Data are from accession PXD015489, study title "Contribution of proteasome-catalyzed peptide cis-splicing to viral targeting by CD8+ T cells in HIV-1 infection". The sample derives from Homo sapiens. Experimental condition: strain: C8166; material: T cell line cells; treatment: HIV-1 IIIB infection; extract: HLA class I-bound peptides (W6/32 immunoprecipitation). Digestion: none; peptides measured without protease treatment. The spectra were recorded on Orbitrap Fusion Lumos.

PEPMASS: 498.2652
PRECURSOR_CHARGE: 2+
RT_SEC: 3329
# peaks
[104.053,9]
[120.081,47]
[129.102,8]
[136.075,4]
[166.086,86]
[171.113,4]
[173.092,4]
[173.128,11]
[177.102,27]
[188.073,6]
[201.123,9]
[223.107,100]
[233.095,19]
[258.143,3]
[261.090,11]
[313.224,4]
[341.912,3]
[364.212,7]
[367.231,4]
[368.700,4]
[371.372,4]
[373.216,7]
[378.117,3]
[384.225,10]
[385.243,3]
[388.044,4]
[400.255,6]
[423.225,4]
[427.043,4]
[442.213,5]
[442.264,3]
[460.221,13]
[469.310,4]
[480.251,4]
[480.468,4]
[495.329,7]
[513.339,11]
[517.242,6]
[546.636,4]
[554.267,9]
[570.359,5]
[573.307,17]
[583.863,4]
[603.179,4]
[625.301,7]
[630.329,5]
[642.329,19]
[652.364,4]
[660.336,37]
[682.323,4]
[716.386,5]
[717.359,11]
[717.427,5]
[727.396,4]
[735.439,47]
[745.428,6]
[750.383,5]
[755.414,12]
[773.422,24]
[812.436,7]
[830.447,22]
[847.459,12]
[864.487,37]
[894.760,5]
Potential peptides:
1. MEKALSIGF	99%
Elemental formula: C45H74N10O13S
Theoretical neutral mass: 994.5158 Da
Error: +0.1 ppm
Bond coverage: 7 of 8
From protein: CD44 antigen (CD44, P16070)
Residues: 66-74
Neutral mass: 994.516 Da
Order not fixed by the main ion series: K3-A4
Peak assignments: imm. M (104.053) | imm. F (120.081) | y1 (166.086) | int IG (171.113) | int LS-CO (173.128) | int LS (201.123) | y2 (223.107) | a2 (233.095) | int EK (258.143) | b2 (261.090) | int KAL (313.224) | int ALSI (385.243) | int KALS (400.255) | y4 (423.225) | b4-H2O (442.213) | int EKAL (442.264) | b4 (460.221) | b5 (573.307) | b6-H2O (642.329) | b6 (660.336) | y7-H2O (717.427) | y7 (735.439) | a7 (745.428) | b7-H2O (755.414) | b7 (773.422) | b8-H2O (812.436) | b8 (830.447) | y8-NH3 (847.459) | y8 (864.487)